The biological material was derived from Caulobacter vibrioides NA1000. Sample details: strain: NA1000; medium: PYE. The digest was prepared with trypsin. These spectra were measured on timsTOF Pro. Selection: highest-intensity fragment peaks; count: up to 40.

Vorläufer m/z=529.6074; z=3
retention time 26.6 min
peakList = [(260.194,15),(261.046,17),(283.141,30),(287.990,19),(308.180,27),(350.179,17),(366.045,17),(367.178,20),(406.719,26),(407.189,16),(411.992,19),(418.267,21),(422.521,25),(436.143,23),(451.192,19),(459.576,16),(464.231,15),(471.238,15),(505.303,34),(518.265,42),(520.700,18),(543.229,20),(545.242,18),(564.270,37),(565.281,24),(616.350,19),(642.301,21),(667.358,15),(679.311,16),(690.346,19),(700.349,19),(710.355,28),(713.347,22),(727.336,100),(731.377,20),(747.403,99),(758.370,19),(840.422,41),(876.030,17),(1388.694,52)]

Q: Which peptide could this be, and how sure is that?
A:
1. PTHLDYLNQSTGLK | 99%

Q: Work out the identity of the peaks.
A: 260.19 y2 | 418.27 y4 | 505.30 y5 | 747.40 y7 | 1388.69 y12 | 564.27 b5 | 727.34 b6 | 840.42 b7 | 308.18 y6-H2O(2+)